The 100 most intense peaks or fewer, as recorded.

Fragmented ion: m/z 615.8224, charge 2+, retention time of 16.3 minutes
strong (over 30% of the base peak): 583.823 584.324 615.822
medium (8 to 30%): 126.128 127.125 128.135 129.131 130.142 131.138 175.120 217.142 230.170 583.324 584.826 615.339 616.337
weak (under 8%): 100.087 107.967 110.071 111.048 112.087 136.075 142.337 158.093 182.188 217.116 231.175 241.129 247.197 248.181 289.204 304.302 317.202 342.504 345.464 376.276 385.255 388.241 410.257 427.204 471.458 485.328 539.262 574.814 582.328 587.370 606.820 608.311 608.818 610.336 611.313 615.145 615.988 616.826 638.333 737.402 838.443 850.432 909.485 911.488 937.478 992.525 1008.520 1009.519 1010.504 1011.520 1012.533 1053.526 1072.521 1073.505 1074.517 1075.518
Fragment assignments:
  175.12 y1 +R
  317.20 b1 +[TMT6plex]-S
  388.24 b2 +A
  638.33 b4 +SY
  737.40 b5 +V
  838.44 b6 +T
  909.49 b7 +A
  158.09 y1-NH3
  992.53 b8-CH4SO
  289.20 a1
  610.34 a4
  583.82 p-CH4SO^2+
  606.82 p-H2O^2+
  615.82 p^2+
  112.09 R-NH3 immonium
  136.08 Y immonium
  230.17 intact tag
  126.13 reporter ion
  127.13 reporter ion
  128.14 reporter ion
  129.13 reporter ion
  130.14 reporter ion
  131.14 reporter ion
  231.18 intact tag M+1
  584.32 p-CH4SO^2+ M+1
  584.83 p-CH4SO^2+ M+2
Best hit: [TMT6plex]-SASYVTAM[Oxidation]R
ID confidence: 90%
Close rivals: none
Calculated monoisotopic mass: 1229.6277 Da; Matched intensity: 67%; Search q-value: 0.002; Taxon: Rattus norvegicus; Neutral mass: 1229.630 Da

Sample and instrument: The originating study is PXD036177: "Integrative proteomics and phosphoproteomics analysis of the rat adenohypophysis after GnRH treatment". The analysed material came from Rattus norvegicus. Conditions of this sample: material: adenohypophysis; multiplexed conditions: negative control and GnRH (gonadorelin) treated. For digestion, trypsin was used. The measurements used Q Exactive HF as the mass spectrometer and HCD for fragmentation.